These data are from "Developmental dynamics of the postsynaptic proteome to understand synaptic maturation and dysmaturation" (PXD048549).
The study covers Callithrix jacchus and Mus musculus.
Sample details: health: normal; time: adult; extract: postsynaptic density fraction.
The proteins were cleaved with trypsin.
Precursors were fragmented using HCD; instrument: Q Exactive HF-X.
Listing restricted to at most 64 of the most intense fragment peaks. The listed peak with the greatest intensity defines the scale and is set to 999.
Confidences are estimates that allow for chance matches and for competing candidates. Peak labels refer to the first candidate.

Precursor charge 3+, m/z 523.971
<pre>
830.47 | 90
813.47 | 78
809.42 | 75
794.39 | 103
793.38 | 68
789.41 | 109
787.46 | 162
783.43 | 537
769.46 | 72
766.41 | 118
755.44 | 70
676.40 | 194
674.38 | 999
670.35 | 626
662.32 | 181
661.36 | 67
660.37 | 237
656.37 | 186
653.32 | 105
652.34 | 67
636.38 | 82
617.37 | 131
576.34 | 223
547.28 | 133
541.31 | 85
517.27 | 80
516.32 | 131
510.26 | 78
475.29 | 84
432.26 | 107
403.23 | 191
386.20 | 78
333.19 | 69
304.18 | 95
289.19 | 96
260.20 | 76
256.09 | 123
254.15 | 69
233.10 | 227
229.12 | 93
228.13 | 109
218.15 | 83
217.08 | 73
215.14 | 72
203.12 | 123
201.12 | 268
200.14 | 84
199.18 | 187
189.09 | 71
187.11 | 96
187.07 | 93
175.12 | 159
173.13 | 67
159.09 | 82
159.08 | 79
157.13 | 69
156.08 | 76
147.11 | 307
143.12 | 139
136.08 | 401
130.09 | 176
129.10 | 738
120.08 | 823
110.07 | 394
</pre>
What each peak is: 120.08: b_2-H2O 2+ | 129.10: y_1-H2O | 130.09: y_1-NH3 | 147.11: y_1 | 159.08: internal-GT | 187.07: internal-GE | 200.14: y_2-H2O | 201.12: y_2-NH3 | 215.14: internal-TL | 218.15: y_2 | 228.13: internal-NL | 289.19: y_3 | 386.20: y_4-NH3 | 403.23: y_4 | 516.32: y_5 | 541.31: b_5 | 652.34: b_6-H2O | 653.32: b_6-NH3 | 656.37: y_7-H2O | 670.35: b_6 | 674.38: y_7 | 755.44: a_7 | 766.41: b_7-NH3 | 769.46: y_8-H2O | 783.43: b_7 | 787.46: y_8
Putative peptide: KQNLGELIGTLNAAK 0.99
Modifications: none | Molecular formula: C68H120N20O22 | Calculated mass: 1568.8886 Da | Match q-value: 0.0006 | Protein: Triosephosphate isomerase (TPI1, F7BWS5) | Order not shown by the fragments: K1-G5, G9-T10